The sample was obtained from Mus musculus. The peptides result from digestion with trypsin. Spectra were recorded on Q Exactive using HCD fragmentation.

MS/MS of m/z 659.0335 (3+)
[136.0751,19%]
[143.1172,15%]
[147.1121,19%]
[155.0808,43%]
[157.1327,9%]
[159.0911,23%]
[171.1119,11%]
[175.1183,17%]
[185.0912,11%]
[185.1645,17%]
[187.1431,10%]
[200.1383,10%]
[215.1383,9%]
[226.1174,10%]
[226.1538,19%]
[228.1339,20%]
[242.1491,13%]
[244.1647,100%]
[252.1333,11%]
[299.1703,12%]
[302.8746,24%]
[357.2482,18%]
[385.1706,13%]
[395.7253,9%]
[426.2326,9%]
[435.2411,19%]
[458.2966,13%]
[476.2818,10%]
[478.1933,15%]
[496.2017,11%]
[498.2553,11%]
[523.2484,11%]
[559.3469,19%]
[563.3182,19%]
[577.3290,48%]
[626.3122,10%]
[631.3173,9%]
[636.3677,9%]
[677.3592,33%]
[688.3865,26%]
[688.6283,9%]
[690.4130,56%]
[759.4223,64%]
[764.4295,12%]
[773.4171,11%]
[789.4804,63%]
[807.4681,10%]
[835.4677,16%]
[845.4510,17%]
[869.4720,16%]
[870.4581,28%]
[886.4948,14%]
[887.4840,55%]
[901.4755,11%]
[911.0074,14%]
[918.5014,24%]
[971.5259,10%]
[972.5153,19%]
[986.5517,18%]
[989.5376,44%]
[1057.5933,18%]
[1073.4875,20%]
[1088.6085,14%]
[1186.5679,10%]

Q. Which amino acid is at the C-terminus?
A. The residue is lysine (K).

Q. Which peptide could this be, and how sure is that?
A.
1. GPPPTLNLQAVQAQ(+0.98)TTLPK, probability 0.99

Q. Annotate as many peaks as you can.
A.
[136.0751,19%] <?>
[143.1172,15%] <internal-AV-CO>
[147.1121,19%] <y1>
[155.0808,43%] <b2>
[157.1327,9%] <?>
[159.0911,23%] <?>
[171.1119,11%] <internal-AV>
[175.1183,17%] <?>
[185.0912,11%] <?>
[185.1645,17%] <?>
[187.1431,10%] <internal-TL-CO>
[200.1383,10%] <internal-LN-CO>
[215.1383,9%] <internal-TL>
[226.1174,10%] <?>
[226.1538,19%] <y2-H2O>
[228.1339,20%] <internal-LN>
[242.1491,13%] <internal-LQ>
[244.1647,100%] <y2>
[252.1333,11%] <b3>
[299.1703,12%] <internal-QAV>
[302.8746,24%] <?>
[357.2482,18%] <y3>
[385.1706,13%] <?>
[395.7253,9%] <?>
[426.2326,9%] <internal-PTLN>
[435.2411,19%] <y8-H2O^2+>
[458.2966,13%] <y4>
[476.2818,10%] <?>
[478.1933,15%] <?>
[496.2017,11%] <?>
[498.2553,11%] <?>
[523.2484,11%] <?>
[559.3469,19%] <y5>
[563.3182,19%] <b6>
[577.3290,48%] <?>
[626.3122,10%] <?>
[631.3173,9%] <?>
[636.3677,9%] <internal-PPTLNL>
[677.3592,33%] <b7>
[688.3865,26%] <y6>
[688.6283,9%] <?>
[690.4130,56%] <?>
[759.4223,64%] <y7>
[764.4295,12%] <?>
[773.4171,11%] <b8-NH3>
[789.4804,63%] <?>
[807.4681,10%] <?>
[835.4677,16%] <?>
[845.4510,17%] <?>
[869.4720,16%] <y8-H2O>
[870.4581,28%] <y8-NH3>
[886.4948,14%] <?>
[887.4840,55%] <y8>
[901.4755,11%] <b9-NH3>
[911.0074,14%] <y17^2+>
[918.5014,24%] <b9>
[971.5259,10%] <b10-H2O>
[972.5153,19%] <b10-NH3>
[986.5517,18%] <y9>
[989.5376,44%] <b10>
[1057.5933,18%] <y10>
[1073.4875,20%] <?>
[1088.6085,14%] <b11>
[1186.5679,10%] <?>

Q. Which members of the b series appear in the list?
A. b2, b3, b6, b7, b9, b10 and b11.

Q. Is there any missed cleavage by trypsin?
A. The peptide contains none.